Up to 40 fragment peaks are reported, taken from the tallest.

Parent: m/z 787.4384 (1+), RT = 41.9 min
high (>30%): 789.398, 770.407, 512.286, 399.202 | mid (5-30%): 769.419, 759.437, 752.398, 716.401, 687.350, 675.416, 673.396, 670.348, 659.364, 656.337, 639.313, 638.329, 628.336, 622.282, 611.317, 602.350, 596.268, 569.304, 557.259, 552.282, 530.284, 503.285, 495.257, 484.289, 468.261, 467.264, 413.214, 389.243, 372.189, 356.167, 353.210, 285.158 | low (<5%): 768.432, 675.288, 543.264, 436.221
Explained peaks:
ion	m/z
y(4)	389.24
y(5) +N	503.29
y(6) +V	602.35
y(7) +N	716.40
b(3) +ANV	285.16
b(4) +N	399.20
b(5) +I	512.29
b(6) +G	569.30
b(7) +S	656.34
b(5)-NH3	495.26
b(6)-NH3	552.28
b(7)-H2O	638.33
b(7)-NH3	639.31
a(5)	484.29
a(7)	628.34
parent-H2O	769.42
parent-NH3	770.41
internal NIGS	372.19
Candidate peptides:
- ANVNIGSL | firm
Mods: none; Chemical formula: C33H58N10O12; Theoretical neutral mass: 786.4236 Da; Precursor mass error: +9.6 ppm; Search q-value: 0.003; Protein match: Large ribosomal subunit protein P1 (RPLP1, P05386); Taxon: Homo sapiens

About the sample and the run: Species: Homo sapiens. Conditions of this sample: material: pancreatic islets; clinical group: non-diabetic donor; treatment: none (untreated); extract: HLA class I-bound peptides (W6/32 immunoprecipitation). Undigested sample; no protease applied. Run on timsTOF SCP.